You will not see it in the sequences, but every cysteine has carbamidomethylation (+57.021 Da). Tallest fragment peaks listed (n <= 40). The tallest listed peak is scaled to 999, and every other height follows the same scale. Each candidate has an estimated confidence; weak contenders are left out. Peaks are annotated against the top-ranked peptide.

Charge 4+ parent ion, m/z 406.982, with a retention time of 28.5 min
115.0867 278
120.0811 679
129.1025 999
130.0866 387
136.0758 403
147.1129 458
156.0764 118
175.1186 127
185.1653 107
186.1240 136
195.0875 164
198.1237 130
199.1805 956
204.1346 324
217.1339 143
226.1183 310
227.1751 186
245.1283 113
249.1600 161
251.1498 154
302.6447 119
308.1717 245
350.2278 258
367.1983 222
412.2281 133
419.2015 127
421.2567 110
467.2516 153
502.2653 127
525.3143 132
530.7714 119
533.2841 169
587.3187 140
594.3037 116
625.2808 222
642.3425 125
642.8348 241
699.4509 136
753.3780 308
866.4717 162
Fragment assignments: {"y1 +K": 147.1129, "y2 +G": 204.1346, "y3 +Y": 367.1983, "y5 +EE": 625.2808, "y6 +K": 753.3780, "y7 +L": 866.4717, "y8++ +H": 502.2653, "y9++ +G": 530.7714, "y10++ +L": 587.3187, "b2 +LL": 227.1751, "y1-H2O": 129.1025, "y1-NH3": 130.0866, "y2-H2O": 186.1240, "y11-H2O++": 642.3425, "y11-NH3++": 642.8348, "a2": 199.1805, "internal GH": 195.0875, "internal PQ-CO": 198.1237, "internal PQ": 226.1183, "internal HL": 251.1498, "internal LGH": 308.1717, "internal LGHL": 421.2567, "internal PQLGH": 533.2841, "Imm-Y": 136.0758}
Putative peptide: LLPQLGHLKEEYGK
Estimated probability: 99%
Not ruled out: -
Mods: none
Elemental formula: C75H121N19O21
Theoretical neutral mass: 1623.8984 Da
Species: Echinococcus multilocularis
Observed mass: 1623.899 Da

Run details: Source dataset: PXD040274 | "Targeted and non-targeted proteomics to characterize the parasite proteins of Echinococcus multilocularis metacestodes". The sample was prepared from Echinococcus multilocularis. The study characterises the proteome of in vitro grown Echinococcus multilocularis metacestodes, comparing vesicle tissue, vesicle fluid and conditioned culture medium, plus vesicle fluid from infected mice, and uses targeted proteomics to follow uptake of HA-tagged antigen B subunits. Experimental condition: material: metacestode vesicle tissue; method: nanoLC C18, Q Exactive, data-dependent label-free. Digestion enzyme: trypsin. Fragmentation by HCD.